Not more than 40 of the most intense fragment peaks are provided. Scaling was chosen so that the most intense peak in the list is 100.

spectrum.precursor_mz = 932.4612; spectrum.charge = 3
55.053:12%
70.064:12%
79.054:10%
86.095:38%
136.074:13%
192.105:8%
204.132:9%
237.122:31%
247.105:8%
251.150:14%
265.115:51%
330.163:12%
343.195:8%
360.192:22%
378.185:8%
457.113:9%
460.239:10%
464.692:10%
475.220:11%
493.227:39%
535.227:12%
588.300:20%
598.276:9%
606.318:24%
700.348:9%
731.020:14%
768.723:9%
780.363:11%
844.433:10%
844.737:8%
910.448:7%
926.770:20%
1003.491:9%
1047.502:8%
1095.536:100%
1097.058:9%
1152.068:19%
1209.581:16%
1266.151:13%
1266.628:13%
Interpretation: YTIDLPSSVSEIKPGQDVTMVTDDGK
Reliability: 0.90
Mods: none; Molecular formula: C120H195N29O45S; Calculated mass: 2794.3583 Da; Matched intensity: 73%; Backbone bonds with an ion: 8 of 25; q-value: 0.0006; Protein: Aconitate hydratase (L484_026617, W9T0N0); Neutral mass: 2794.362 Da
Annotation:
m/z 204.132: y2
m/z 535.227: y5
m/z 910.448: y17^2
m/z 1003.491: y19^2
m/z 1095.536: y21^2
m/z 1152.068: y22^2
m/z 1209.581: y23^2
m/z 1266.151: y24^2
m/z 265.115: b2
m/z 493.227: b4
m/z 606.318: b5
m/z 247.105: b2-H2O
m/z 360.192: b3-H2O
m/z 475.220: b4-H2O
m/z 588.300: b5-H2O
m/z 237.122: a2
m/z 926.770: parent-NH3^3
m/z 330.163: internal-TID
m/z 598.276: internal-PGQDVT
m/z 70.064: imm P
m/z 86.095: imm L/I
m/z 136.074: imm Y

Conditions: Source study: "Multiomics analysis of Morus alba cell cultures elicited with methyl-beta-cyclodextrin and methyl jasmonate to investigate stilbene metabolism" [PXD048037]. The sample was prepared from Morus alba. Recorded for this sample: material: suspension culture cells; extract: total protein, phenol extraction, tryptic digest; time: 24 h. Protease for the digest: trypsin. Tandem mass spectra were obtained on 6550 iFunnel Q-TOF LC/MS by means of CID fragmentation.